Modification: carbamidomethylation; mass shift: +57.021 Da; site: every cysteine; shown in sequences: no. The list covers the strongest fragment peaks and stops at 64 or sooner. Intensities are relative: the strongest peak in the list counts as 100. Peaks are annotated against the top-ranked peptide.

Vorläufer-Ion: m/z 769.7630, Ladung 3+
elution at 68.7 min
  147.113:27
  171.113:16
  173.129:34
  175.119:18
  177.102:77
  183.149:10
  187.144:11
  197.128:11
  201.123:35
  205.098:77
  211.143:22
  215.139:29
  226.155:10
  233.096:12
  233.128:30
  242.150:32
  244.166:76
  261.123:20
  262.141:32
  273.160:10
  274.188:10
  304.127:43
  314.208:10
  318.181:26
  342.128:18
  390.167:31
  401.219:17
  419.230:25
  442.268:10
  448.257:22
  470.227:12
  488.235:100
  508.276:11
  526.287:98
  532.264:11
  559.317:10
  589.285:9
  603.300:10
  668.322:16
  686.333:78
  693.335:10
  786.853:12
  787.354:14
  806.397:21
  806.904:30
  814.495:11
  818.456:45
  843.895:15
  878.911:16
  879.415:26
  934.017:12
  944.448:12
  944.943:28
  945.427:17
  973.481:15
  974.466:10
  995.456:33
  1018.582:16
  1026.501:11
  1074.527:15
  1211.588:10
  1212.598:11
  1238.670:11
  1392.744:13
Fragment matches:
y1 +K: 147.113
y2 +P: 244.166
y15++: 818.456
b2 +SL: 201.123
b3 +L: 314.208
b4 +Q: 442.268
y2-H2O: 226.155
a2: 173.129
Possible peptides:
#1 SLLQMVPLDEGASERPLKVPK [strong, 90%]
Elemental formula: C102H175N27O31S | Theoretical neutral mass: 2306.2668 Da | Precursor error: +0.2 ppm | Matched intensity: 16% | Backbone bonds with an ion: 6 of 20 | Protein: phosphoinositide 5-phosphatase (OCRL, A0AAA9U0Y4) | Location: 708-728 | Observed mass: 2306.267 Da | Residues whose order the peaks leave open: S1-L2, M5-V6, P7-V19
Probable co-eluting peptide: GFITMALNSCHTSSLPTPEDK (3+, m/z 769.36): b2 205.098, y2 262.141, b3 318.181, b4 419.230, y4 488.235, y5 589.285, y6 686.333, y9 973.481, y10 1074.527, y11 1211.588

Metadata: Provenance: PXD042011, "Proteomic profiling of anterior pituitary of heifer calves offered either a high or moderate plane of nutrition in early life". The sample comes from Bos taurus. Experimental condition: material: anterior pituitary; time: 21 weeks of age. Protease: trypsin. Mass spectrometer Q Exactive HF, fragmentation HCD.